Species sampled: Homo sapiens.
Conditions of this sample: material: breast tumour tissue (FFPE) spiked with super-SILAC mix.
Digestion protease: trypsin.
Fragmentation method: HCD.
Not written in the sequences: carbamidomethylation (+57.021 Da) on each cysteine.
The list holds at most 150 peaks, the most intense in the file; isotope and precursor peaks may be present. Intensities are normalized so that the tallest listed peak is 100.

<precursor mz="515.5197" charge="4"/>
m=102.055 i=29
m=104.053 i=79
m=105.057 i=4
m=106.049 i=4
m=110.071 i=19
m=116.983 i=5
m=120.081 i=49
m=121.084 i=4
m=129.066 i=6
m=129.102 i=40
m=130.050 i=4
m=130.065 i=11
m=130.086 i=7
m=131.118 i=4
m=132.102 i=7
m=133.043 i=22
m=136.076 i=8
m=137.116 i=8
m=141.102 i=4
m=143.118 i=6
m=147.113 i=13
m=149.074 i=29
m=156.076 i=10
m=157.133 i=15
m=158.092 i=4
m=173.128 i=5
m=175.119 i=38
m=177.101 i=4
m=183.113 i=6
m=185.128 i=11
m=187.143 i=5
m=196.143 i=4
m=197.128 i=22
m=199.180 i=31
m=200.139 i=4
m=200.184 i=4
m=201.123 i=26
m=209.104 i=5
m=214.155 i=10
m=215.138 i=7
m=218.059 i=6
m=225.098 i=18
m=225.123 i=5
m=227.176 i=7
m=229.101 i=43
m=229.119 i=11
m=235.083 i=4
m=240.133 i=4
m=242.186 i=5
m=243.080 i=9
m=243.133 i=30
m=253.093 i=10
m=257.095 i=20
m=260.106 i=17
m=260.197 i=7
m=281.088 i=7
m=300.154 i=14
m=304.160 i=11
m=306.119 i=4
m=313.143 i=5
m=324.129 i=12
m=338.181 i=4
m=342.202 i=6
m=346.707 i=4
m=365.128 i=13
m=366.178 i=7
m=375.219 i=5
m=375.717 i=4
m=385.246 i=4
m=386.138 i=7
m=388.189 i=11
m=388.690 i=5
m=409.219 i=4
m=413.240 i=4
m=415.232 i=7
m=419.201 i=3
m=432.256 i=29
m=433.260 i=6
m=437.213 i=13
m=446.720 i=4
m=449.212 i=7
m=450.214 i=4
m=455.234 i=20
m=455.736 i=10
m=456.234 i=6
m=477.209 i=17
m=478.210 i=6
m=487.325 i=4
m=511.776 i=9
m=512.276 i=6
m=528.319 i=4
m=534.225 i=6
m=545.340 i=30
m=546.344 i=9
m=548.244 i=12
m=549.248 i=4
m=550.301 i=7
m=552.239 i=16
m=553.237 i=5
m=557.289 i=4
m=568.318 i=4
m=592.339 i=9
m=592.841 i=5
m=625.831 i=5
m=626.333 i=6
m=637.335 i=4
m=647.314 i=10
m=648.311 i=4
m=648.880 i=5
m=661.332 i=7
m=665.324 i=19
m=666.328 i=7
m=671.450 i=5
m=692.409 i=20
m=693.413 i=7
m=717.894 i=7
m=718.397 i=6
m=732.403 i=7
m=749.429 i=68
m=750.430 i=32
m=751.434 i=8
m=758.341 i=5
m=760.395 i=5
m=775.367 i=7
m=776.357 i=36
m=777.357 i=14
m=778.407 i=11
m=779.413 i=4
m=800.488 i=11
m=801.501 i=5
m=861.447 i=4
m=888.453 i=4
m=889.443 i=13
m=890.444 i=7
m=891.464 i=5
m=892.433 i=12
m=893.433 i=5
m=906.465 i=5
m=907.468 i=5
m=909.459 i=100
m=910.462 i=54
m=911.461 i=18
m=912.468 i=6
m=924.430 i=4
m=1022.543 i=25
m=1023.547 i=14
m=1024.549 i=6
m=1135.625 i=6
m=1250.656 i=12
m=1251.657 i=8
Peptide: MQIN(+0.98)HAIDIICGFLKER - 0.95
Formula: C90H147N25O26S2
Precursor error: +5.2 ppm
Cleavages seen: 12 of 16
Taxon: Homo sapiens
Observed mass: 2058.050 Da
Peak assignments:
immonium E: 102.055
immonium M: 104.053
immonium M isotope: 105.057
immonium H: 110.071
immonium F: 120.081
immonium F isotope: 121.084
immonium C(cam): 133.043
internal AI-CO: 157.133
y_1-NH3: 158.092
y_1: 175.119
internal AI: 185.128
internal II-CO: 199.180
internal II-CO isotope: 200.184
internal IN(+0.98)-CO: 201.123
internal HA: 209.104
internal CG: 218.059
internal N(+0.98)H-CO: 225.098
internal II: 227.176
internal IN(+0.98): 229.119
internal LK: 242.186
b_2-NH3: 243.080
internal N(+0.98)H: 253.093
b_2: 260.106
internal AID: 300.154
y_2: 304.160
b_5^2: 313.143
internal N(+0.98)HA: 324.129
internal IDI: 342.202
y_5^2: 346.707
internal CGF: 365.128
internal IN(+0.98)H: 366.178
y_6^2: 375.219
internal AIDI: 413.240
y_3-NH3: 415.232
y_3: 432.256
y_3 isotope: 433.260
internal IN(+0.98)HA: 437.213
y_7-NH3^2: 446.720
y_7^2: 455.234
y_7^2 isotope: 455.736
y_7^2 2nd isotope: 456.234
internal ICGF: 478.210
y_8^2: 511.776
y_8^2 isotope: 512.276
y_4-NH3: 528.319
y_4: 545.340
y_4 isotope: 546.344
y_9^2: 568.318
y_10^2: 625.831
y_10^2 isotope: 626.333
y_5: 692.409
y_5 isotope: 693.413
y_12^2: 717.894
y_12^2 isotope: 718.397
y_6-NH3: 732.403
y_6: 749.429
y_6 isotope: 750.430
y_6 2nd isotope: 751.434
y_7-NH3: 892.433
y_7-NH3 isotope: 893.433
y_7: 909.459
y_7 isotope: 910.462
y_7 2nd isotope: 911.461
y_7 3rd isotope: 912.468
b_8: 924.430
y_8: 1022.543
y_8 isotope: 1023.547
y_8 2nd isotope: 1024.549
y_9: 1135.625
y_10: 1250.656
y_10 isotope: 1251.657